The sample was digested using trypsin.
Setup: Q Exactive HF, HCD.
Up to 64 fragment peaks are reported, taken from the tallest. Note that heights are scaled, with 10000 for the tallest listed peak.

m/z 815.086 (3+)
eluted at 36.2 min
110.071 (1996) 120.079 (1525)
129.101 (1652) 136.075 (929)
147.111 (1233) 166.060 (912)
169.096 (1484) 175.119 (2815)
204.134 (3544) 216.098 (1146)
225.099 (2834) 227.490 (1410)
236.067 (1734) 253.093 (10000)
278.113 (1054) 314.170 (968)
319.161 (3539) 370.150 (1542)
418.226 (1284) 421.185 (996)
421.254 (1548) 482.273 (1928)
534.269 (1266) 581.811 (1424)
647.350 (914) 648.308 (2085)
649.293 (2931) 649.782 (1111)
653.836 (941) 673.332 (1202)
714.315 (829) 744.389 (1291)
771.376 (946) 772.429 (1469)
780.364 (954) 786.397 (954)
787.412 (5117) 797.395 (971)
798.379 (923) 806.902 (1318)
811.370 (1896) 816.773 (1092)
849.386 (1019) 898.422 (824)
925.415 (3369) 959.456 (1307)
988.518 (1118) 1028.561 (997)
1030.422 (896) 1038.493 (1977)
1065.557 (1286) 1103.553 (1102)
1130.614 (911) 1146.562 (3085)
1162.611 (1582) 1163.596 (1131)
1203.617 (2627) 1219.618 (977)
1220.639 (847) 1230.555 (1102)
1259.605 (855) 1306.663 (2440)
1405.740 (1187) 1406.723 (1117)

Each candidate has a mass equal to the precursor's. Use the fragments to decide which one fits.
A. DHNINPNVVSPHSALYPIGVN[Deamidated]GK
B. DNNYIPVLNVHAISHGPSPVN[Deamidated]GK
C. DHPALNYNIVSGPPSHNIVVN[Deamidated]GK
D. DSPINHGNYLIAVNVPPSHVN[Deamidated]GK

DHPALNYNIVSGPPSHNIVVN[Deamidated]GK, labeled C.

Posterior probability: 99%
Assigned peaks: 147.11 (y1+), 204.13 (y2+), 319.16 (y3+), 418.23 (y4+), 1065.56 (y10+), 1162.61 (y11+), 581.81 (y11++), 1306.66 (y13+), 653.84 (y13++), 1405.74 (y14+), 253.09 (b2+), 421.19 (b4+), 534.27 (b5+), 648.31 (b6+), 811.37 (b7+), 925.42 (b8+), 1038.49 (b9+), 129.10 (y1-H2O+), 898.42 (b17-H2O++), 225.10 (a2+), 169.10 (PA internal), 278.11 (NY internal), 314.17 (VVN[Deamidated] internal), 673.33 (PALNYN internal), 110.07 (imm H), 136.08 (imm Y)